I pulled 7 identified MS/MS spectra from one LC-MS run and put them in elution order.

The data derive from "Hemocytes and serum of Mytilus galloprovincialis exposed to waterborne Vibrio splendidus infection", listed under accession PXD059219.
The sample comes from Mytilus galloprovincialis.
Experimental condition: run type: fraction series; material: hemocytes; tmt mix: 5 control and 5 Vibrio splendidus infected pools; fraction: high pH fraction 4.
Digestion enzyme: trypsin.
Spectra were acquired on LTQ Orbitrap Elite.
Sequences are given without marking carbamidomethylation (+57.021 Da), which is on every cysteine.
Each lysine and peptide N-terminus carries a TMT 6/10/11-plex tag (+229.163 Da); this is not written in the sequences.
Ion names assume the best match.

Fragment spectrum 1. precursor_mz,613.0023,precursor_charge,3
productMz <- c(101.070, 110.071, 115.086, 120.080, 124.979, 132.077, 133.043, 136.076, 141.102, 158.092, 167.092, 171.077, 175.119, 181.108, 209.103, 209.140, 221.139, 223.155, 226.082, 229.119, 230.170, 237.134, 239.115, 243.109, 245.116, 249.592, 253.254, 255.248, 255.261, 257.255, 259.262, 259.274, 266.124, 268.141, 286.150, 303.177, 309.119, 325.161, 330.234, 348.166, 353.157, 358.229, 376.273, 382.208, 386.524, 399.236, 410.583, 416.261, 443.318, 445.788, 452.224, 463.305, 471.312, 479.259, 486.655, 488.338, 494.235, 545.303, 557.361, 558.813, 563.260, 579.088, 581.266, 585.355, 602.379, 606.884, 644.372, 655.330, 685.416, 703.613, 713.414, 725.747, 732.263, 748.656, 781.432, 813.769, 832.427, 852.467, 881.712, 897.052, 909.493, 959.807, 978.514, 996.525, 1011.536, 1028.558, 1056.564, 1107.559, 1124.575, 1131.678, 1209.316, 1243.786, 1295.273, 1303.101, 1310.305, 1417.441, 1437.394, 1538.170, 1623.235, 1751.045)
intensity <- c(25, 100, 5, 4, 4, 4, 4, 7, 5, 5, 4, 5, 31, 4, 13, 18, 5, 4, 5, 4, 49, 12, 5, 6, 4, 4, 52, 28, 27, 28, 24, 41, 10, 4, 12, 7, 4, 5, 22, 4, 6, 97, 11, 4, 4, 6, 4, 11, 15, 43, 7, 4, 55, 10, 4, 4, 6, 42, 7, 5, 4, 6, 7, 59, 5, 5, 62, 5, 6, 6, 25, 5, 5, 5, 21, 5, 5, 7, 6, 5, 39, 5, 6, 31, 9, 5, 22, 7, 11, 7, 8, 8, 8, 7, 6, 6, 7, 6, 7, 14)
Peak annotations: 175.119 = y1 +R, 303.177 = y2 +Q, 416.261 = y3 +L, 545.303 = y4 +E, 644.372 = y5 +V, 781.432 = y6 +H, 852.467 = y7 +A, 909.493 = y8 +G, 996.525 = y9 +S, 1124.575 = y10 +Q, 358.229 = b1 +Q, 471.312 = b2 +I, 585.355 = b3 +N, 713.414 = b4 +Q, 1056.564 = b8, 158.092 = y1-NH3, 286.150 = y2-NH3, 399.236 = y3-NH3, 978.514 = y9-H2O, 1107.559 = y10-NH3, 330.234 = a1, 443.318 = a2, 557.361 = a3, 685.416 = a4, 181.108 = int AH-CO, 209.103 = int AH, 209.140 = int HV-CO, 229.119 = int VE, 237.134 = int HV, 243.109 = int NQ, 266.124 = int GAH, 353.157 = int SGAH, 479.259 = int HVEL, 101.070 = Imm-Q, 110.071 = Imm-H, 230.170 = cleaved tag
Proposed peptide: QINQQSGAHVELQR, very high
Error: +2.5 ppm; Backbone bonds with an ion: 13 of 13; Order not shown by the fragments: none

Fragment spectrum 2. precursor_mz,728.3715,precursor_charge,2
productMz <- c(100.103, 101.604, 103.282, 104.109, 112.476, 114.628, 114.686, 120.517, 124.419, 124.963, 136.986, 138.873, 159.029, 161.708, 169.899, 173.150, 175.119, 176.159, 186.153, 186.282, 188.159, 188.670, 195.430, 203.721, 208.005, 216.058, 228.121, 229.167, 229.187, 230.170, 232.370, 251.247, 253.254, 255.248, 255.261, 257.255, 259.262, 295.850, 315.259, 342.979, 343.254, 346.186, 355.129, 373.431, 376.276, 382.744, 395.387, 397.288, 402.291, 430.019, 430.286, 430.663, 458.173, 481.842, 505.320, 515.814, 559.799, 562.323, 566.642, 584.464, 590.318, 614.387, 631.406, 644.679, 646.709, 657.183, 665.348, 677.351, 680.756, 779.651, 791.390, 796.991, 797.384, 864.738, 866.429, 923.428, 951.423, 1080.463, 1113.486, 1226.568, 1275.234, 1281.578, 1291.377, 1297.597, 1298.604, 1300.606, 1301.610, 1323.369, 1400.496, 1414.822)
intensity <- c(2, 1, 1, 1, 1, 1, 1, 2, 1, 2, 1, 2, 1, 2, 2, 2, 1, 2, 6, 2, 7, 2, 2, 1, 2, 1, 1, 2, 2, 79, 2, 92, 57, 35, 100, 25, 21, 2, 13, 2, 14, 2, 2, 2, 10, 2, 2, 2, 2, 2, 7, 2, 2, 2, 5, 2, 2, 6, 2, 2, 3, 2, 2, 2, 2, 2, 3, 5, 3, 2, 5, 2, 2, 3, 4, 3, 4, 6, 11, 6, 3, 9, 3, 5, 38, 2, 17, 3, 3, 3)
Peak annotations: 376.276 = y1 +K, 505.320 = y2 +E, 665.348 = y3 +C, 866.429 = y5 +SN, 1113.486 = y7 +SC, 343.254 = b1 +L, 430.286 = b2 +S, 590.318 = b3 +C, 677.351 = b4 +S, 791.390 = b5 +N, 951.423 = b6 +C, 1080.463 = b7 +E, 315.259 = a1, 402.291 = a2, 562.323 = a3, 923.428 = a6, 230.170 = cleaved tag
Proposed peptide: LSCSNCEK, high
Error: +1.5 ppm; Backbone bonds with an ion: 7 of 7; Order not shown by the fragments: none

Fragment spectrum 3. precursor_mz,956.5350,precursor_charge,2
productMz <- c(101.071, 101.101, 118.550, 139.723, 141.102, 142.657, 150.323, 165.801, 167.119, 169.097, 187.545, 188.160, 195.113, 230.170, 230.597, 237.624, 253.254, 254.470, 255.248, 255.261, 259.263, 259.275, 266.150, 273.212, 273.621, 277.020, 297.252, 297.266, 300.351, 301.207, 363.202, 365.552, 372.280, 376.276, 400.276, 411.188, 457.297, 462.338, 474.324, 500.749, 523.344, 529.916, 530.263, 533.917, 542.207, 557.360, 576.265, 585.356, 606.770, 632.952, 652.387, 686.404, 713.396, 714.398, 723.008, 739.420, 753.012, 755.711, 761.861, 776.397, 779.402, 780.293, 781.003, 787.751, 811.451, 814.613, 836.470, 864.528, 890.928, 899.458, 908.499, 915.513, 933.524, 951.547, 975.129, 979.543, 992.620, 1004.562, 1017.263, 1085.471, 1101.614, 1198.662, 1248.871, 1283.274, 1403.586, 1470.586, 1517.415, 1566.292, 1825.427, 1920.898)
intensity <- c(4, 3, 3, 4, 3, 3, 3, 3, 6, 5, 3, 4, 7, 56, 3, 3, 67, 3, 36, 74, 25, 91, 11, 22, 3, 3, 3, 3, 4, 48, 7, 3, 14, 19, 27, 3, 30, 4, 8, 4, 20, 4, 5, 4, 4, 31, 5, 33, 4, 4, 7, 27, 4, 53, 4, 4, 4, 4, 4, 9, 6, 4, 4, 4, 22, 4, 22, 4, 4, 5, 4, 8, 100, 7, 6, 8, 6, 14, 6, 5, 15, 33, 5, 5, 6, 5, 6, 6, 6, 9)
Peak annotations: 376.276 = y1 +K, 523.344 = y2 +F, 652.387 = y3 +E, 739.420 = y4 +S, 836.470 = y5 +P, 933.524 = y6 +P, 1004.562 = y7 +A, 1101.614 = y8 +P, 1198.662 = y9 +P, 301.207 = b1 +A, 400.276 = b2 +V, 457.297 = b3 +G, 585.356 = b4 +Q, 714.398 = b5 +E, 811.451 = b6 +P, 908.499 = b7 +P, 979.543 = b8 +A, 915.513 = y6-H2O, 273.212 = a1, 372.280 = a2, 557.360 = a4, 686.404 = a5, 951.547 = a8, 141.102 = int PA-CO, 167.119 = int PP-CO, 169.097 = int PA, 195.113 = int PP, 266.150 = int PPA, 363.202 = int PPAP, 411.188 = int PPSE, 101.071 = Imm-Q, 230.170 = cleaved tag
Proposed peptide: AVGQEPPAPPSEFK, very high
Error: +2.5 ppm; Backbone bonds with an ion: 13 of 13; Order not shown by the fragments: none

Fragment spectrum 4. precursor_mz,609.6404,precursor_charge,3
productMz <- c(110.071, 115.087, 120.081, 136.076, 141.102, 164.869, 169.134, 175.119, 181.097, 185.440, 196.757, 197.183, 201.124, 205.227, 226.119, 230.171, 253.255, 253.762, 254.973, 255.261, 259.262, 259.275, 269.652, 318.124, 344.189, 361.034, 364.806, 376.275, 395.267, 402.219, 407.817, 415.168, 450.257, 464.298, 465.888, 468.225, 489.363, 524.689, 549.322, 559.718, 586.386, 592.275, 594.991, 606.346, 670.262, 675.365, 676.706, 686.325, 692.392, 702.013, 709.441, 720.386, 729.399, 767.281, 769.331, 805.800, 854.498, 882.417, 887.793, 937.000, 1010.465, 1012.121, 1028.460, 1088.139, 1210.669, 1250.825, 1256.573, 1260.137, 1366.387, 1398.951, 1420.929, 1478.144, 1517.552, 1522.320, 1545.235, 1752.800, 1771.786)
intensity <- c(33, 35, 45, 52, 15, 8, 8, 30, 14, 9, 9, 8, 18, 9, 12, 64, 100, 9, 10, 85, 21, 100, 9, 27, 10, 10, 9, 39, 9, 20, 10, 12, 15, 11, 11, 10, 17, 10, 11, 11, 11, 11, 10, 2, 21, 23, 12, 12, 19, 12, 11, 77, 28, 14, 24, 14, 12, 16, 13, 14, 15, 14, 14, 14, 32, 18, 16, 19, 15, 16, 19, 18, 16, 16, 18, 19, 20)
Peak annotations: 175.119 = y1 +R, 670.262 = y5, 769.331 = y6 +V, 882.417 = y7 +I, 1010.465 = y8 +Q, 450.257 = b2 +GY, 549.322 = b3 +V, 606.346 = b4 +G, 720.386 = b5 +N, 318.124 = y2-NH3, 692.392 = a5, 136.076 = Imm-Y, 230.171 = cleaved tag
Proposed peptide: GYVGNPQIVGDYCR, very high
Error: +0.5 ppm; Backbone bonds with an ion: 9 of 13; Order not shown by the fragments: G1-Y2, G10-C13

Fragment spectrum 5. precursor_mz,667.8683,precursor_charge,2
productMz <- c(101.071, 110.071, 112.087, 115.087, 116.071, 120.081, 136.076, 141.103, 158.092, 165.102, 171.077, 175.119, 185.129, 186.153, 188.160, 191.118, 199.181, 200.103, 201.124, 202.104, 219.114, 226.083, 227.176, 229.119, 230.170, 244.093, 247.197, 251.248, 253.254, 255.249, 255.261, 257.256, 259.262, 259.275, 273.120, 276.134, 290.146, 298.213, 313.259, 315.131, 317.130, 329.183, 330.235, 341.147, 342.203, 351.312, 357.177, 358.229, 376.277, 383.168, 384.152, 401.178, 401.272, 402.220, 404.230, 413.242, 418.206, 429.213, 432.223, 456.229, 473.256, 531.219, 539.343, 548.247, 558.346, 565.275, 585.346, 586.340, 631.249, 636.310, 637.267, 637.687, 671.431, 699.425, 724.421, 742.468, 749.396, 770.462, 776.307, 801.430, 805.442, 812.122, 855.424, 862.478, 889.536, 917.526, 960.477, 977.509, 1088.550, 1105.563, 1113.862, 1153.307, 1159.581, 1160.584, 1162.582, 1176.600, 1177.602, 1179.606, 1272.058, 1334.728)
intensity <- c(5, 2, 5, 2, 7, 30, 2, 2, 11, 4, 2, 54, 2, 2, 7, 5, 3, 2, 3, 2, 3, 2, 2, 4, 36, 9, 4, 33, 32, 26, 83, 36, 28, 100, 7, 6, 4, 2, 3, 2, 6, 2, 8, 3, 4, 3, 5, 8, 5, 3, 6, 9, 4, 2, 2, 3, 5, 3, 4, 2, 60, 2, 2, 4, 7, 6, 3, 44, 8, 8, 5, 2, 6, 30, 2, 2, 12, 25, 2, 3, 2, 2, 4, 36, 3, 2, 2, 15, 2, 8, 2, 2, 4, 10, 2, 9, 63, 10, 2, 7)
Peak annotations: 175.119 = y1 +R, 290.146 = y2 +D, 418.206 = y3 +Q, 565.275 = y4 +F, 636.310 = y5 +A, 749.396 = y6 +I, 862.478 = y7 +I, 977.509 = y8 +D, 358.229 = b1 +Q, 473.256 = b2 +D, 586.340 = b3 +I, 699.425 = b4 +I, 770.462 = b5 +A, 917.526 = b6 +F, 158.092 = y1-NH3, 273.120 = y2-NH3, 401.178 = y3-NH3, 548.247 = y4-NH3, 960.477 = y8-NH3, 456.229 = b2-NH3, 330.235 = a1, 558.346 = a3, 671.431 = a4, 742.468 = a5, 889.536 = a6, 1334.728 = prec, 298.213 = int IIA, 342.203 = int DII, 413.242 = int DIIA, 101.071 = Imm-Q, 112.087 = Imm-R-NH3, 120.081 = Imm-F, 230.170 = cleaved tag
Proposed peptide: QDIIAFQDR, very high
Error: +2.1 ppm; Backbone bonds with an ion: 8 of 8; Order not shown by the fragments: none

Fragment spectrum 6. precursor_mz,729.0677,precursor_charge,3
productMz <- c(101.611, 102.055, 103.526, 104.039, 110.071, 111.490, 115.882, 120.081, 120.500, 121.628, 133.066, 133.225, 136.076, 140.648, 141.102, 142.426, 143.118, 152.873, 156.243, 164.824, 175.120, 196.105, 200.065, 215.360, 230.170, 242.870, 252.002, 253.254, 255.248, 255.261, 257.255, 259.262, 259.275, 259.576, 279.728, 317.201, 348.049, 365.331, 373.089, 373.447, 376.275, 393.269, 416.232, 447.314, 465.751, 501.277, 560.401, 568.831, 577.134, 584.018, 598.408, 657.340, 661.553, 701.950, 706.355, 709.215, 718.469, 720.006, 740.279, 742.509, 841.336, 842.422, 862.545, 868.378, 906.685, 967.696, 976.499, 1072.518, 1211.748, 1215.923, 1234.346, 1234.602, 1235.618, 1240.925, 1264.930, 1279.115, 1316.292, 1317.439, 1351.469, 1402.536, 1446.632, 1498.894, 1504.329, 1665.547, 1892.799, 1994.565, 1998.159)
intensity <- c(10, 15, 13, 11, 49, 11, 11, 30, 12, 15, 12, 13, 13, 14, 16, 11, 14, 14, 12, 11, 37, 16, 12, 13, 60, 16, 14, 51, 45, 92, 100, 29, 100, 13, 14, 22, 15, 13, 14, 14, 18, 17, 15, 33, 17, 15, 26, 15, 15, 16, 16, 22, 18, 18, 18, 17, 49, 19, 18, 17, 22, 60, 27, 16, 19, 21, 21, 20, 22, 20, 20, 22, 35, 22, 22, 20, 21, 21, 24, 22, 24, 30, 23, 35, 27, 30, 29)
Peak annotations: 376.275 = y1 +K, 447.314 = y2 +A, 560.401 = y3 +I, 718.469 = y5 +SA, 317.201 = b1 +S, 657.340 = b4 +PEN, 842.422 = b6 +AN, 102.055 = Imm-E, 230.170 = cleaved tag
Proposed peptide: SPENANPTENAISAIAK, high
Error: +0.9 ppm; Backbone bonds with an ion: 7 of 16; Order not shown by the fragments: P2-N4, A5-N6, P7-I12, S13-A14

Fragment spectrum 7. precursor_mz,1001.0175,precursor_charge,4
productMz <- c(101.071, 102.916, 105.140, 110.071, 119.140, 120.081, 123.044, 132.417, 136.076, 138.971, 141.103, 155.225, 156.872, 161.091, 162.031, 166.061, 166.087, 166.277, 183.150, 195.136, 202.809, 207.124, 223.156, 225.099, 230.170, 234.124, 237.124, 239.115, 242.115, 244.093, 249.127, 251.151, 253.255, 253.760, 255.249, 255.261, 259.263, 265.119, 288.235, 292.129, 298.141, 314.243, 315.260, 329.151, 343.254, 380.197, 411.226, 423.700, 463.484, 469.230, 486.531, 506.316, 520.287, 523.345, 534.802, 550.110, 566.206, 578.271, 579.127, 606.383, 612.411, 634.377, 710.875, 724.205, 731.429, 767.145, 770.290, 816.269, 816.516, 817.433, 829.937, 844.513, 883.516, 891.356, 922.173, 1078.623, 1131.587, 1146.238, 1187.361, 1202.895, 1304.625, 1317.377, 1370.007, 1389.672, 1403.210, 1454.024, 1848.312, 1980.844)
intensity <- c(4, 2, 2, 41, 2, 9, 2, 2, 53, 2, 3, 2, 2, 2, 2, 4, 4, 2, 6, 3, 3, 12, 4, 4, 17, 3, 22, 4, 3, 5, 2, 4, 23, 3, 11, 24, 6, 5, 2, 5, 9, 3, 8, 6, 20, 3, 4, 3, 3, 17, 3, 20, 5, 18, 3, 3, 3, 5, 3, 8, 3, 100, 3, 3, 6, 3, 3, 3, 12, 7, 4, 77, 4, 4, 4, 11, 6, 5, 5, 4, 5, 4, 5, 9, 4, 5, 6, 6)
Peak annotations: 166.087 = y1 +F, 329.151 = y2 +Y, 343.254 = b1 +I, 506.316 = b2 +Y, 634.377 = b3 +Q, 731.429 = b4 +P, 844.513 = b5 +L, 1078.623 = b7 +PH, 315.260 = a1, 606.383 = a3, 816.516 = a5, 223.156 = int LH-CO, 225.099 = int HS, 237.124 = int TY-CO, 239.115 = int HT, 244.093 = int EN, 251.151 = int LH, 265.119 = int TY, 292.129 = int YQ, 298.141 = int PAE, 411.226 = int PAEL, 578.271 = int PHTNQ, 101.071 = Imm-Q, 110.071 = Imm-H, 120.081 = Imm-F, 136.076 = Imm-Y, 230.170 = cleaved tag
Proposed peptide: IYQPLPHTNQPAELHSVQENKSEEETLTYF, high
Error: +3.7 ppm; Backbone bonds with an ion: 8 of 29; Order not shown by the fragments: P6-H7, T8-T28